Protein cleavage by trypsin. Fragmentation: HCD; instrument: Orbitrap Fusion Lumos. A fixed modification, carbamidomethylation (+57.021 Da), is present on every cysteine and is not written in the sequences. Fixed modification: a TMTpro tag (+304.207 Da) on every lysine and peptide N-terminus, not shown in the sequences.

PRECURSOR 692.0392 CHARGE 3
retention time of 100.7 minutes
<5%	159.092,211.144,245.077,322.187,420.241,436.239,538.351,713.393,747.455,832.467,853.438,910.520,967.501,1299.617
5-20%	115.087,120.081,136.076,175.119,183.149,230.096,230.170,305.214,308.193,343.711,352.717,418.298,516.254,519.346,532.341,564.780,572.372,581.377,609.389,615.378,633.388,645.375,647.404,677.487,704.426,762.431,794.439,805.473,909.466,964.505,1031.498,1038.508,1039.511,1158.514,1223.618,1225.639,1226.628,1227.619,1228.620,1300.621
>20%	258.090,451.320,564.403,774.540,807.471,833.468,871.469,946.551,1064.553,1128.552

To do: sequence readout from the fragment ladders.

The precursor sits at m/z 692.0392 with charge 3+, so the neutral mass is 2073.096 Da.

y series, read from the C-terminus, starting from water plus a proton (19.018):
y1 175.119: +156.101 = R
y ion 645.375: +470.256 = a gap that this step does not resolve
y ion 871.469: +226.094 = a gap that fits E + P (order open)
y ion 1031.498: +160.029 = C(+57.02)
y ion 1128.552: +97.054 = P
Delta (MH+ - last y): 945.55 = a gap that this step does not resolve

Reading the b ions from the N-terminus, with a proton (1.007) as the start:
b1 418.298: +417.291 = L/I with the terminal +304.21
b2 532.341: +114.043 = N
b3 633.388: +101.047 = T
b4 704.426: +71.038 = A
b5 833.468: +129.042 = E
b6 946.551: +113.083 = L/I

Result: LNTAELPC[226.094 Da][470.256 Da]R, incomplete where a mass is shown. I and L are not distinguished.

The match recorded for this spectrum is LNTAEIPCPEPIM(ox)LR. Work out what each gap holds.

Gap 226.094 -> PE (226.095)
Gap 470.256 -> PIM(ox)L (470.256)
Whole peptide: calculated 2073.092 Da, measured 2073.096.

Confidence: 99%
Peak annotations: y1 (175.119); y5 (645.375); y7 (871.469); y7(2+) (436.239); y8 (1031.498); y8(2+) (516.254); y9 (1128.552); y9(2+) (564.780); b1 (418.298); b2 (532.341); b3 (633.388); b4 (704.426); b5 (833.468); b6 (946.551); y5-64 (581.377); y7-64 (807.471); y8-64 (967.501); y9-64 (1064.553); y10-18 (1223.618); b3-18 (615.378); a5 (805.473); internal IP-28 (183.149); internal IP (211.144); internal PC-28 (230.096); internal PC (258.090); intact tag (305.214)